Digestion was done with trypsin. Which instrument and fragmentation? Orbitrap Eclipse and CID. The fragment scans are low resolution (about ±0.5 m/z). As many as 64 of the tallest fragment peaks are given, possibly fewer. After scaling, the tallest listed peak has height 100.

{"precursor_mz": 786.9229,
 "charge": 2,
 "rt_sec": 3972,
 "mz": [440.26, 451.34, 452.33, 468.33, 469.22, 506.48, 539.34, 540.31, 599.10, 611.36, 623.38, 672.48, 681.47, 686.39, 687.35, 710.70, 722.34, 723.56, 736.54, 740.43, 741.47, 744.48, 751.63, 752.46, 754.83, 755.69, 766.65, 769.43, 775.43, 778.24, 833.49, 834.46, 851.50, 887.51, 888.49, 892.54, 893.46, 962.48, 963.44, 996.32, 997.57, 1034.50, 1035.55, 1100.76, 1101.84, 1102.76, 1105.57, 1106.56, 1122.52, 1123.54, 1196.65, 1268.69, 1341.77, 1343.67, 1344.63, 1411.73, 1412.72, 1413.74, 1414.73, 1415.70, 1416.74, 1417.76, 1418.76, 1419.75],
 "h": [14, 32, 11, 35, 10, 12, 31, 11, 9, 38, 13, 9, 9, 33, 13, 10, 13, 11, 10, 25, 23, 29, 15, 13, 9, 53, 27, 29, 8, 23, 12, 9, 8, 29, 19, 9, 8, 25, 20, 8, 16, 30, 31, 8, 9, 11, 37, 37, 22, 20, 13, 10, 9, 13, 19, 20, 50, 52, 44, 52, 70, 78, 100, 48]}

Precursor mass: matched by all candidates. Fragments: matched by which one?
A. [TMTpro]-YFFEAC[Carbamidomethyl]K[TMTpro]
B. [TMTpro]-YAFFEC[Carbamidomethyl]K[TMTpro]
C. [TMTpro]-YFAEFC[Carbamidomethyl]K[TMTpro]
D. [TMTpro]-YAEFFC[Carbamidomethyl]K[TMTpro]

Which one? B, [TMTpro]-YAFFEC[Carbamidomethyl]K[TMTpro]. Looking at matched b and y ions, we get 6 for A, 12 for B, 8 for C and 8 for D.

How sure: 0.99
Ions assigned: 611.36 [y2] | 1105.57 [y6] | 468.33 [b1] | 686.39 [b3] | 451.34 [y1] | 539.34 [b2] | 1034.50 [y5] | 887.51 [y4] | 740.43 [y3] | 962.48 [b5] | 1122.52 [b6] | 888.49 [y4 M+1] | 440.26 [a1] | 687.35 [b3 M+1] | 833.49 [b4] | 540.31 [b2 M+1] | 452.33 [y1 M+1] | 469.22 [b1 M+1]